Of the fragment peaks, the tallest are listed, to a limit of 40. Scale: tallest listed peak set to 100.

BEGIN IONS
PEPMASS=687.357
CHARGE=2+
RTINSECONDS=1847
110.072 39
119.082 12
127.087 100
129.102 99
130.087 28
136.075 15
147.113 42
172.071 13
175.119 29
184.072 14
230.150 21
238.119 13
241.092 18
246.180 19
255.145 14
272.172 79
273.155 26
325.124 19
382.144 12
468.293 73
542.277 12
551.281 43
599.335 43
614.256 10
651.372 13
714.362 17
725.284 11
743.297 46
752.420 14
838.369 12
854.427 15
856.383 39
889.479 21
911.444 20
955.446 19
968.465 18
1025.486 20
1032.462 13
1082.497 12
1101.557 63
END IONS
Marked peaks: 110.072 [imm H]; 129.102 [y1-H2O]; 130.087 [y1-NH3]; 136.075 [imm Y]; 147.113 [y1]; 246.180 [y2]; 255.145 [b2-H2O]; 273.155 [b2]; 542.277 [y9-H2O 2+]; 551.281 [y9 2+]; 614.256 [internal PDHTY]; 651.372 [y5]; 743.297 [internal PDHTYE]; 752.420 [y6]; 889.479 [y7]; 1101.557 [y9]
Peptide candidates:
#1 TK[+43.0058]PDHTYEIVK (confidence 85%)
Formula: C61H96N16O20
Calculated mass: 1372.6987 Da
Share of listed intensity explained: 44%

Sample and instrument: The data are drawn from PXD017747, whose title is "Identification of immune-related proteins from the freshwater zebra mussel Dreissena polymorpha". The sample was sourced from Dreissena polymorpha. Proteolysis was carried out with trypsin. The instrument was Q Exactive HF.